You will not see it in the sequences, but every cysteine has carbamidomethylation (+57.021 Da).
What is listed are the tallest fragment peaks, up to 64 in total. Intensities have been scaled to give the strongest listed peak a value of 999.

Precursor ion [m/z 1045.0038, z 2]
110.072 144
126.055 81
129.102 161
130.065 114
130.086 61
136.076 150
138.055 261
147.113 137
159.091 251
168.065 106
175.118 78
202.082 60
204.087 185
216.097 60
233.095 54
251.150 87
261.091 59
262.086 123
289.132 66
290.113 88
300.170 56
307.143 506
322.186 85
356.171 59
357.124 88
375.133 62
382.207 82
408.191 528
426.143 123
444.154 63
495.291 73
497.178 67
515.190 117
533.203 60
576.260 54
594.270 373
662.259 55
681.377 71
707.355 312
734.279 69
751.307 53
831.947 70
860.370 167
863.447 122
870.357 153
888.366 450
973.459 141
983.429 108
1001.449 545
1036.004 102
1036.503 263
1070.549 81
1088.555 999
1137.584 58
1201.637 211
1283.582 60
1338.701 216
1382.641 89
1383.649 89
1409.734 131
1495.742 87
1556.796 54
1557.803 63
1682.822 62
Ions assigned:
* 147.113 = y1
* 307.143 = y2
* 408.191 = y3
* 594.270 = y4
* 707.355 = y5
* 863.447 = y7
* 1088.555 = y9
* 1201.637 = y10
* 1338.701 = y11
* 1409.734 = y12
* 1556.796 = y13
* 261.091 = b2
* 375.133 = b3
* 533.203 = b5
* 751.307 = b7
* 888.366 = b8
* 1001.449 = b9
* 1283.582 = b12
* 1382.641 = b13
* 1495.742 = b14
* 129.102 = y1-18
* 130.086 = y1-17
* 289.132 = y2-18
* 290.113 = y2-17
* 576.260 = y4-18
* 1070.549 = y9-18
* 357.124 = b3-18
* 444.154 = b4-18
* 515.190 = b5-18
* 662.259 = b6-18
* 734.279 = b7-17
* 870.357 = b8-18
* 233.095 = a2
* 860.370 = a8
* 973.459 = a9
* 1036.004 = precursor-18^2
* 202.082 = internal-NS
* 251.150 = internal-HL
* 262.086 = internal-TC
* 300.170 = internal-LW
* 322.186 = internal-AHL
* 356.171 = internal-FAH
* 382.207 = internal-PQGV
* 495.291 = internal-PQGVL
* 110.072 = H immonium
* 159.091 = W immonium
* 1383.649 = b13 isotope
* 1557.803 = y13 isotope
Candidates, best first:
* EMNSAFAHLPQGVLWTCK 0.99
Precursor mass error: +0.5 ppm | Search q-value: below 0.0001 | Residues the ladder does not order: E1-M2, S4-A5, P10-Q11

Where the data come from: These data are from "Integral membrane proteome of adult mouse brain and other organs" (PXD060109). The sample was obtained from Mus musculus. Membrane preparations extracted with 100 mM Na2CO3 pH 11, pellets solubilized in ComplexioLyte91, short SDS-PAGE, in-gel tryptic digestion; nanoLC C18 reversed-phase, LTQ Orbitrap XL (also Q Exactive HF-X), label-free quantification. The sample: genotype: wild type; material: kidney; extract: integral membrane fraction (carbonate-extracted); time: adult. Cleaved with trypsin.